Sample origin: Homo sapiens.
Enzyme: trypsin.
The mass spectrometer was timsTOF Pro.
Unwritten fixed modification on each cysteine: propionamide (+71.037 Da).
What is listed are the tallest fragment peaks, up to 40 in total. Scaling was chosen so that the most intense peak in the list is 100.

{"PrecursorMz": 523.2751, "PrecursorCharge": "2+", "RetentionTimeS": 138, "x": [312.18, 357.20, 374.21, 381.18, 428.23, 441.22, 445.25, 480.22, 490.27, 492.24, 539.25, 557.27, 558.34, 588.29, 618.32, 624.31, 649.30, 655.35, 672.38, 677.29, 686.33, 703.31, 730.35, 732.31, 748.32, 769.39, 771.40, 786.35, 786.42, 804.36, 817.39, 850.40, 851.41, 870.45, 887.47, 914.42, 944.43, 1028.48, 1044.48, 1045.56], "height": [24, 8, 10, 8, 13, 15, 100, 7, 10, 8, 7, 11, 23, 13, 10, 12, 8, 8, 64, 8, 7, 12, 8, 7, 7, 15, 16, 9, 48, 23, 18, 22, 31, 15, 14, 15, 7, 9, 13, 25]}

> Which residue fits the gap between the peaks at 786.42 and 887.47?
Subtraction gives 101.05, which matches the residue mass of threonine (T) (101.05).

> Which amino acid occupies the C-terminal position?
R (arginine).

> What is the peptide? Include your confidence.
SATNNIAQAR
Posterior probability: 0.99

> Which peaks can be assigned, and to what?
445.25 is y4 | 672.38 is y6 | 786.42 is y7 | 558.34 is y5 | 769.39 is y7-NH3 | 870.45 is y8-NH3 | 887.47 is y8 | 428.23 is y4-NH3 | 374.21 is y3 | 655.35 is y6-NH3

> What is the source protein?
Guanine nucleotide-binding protein G(I)/G(S)/G(O) subunit gamma-7 (GNG7, O60262), residues 2 to 11.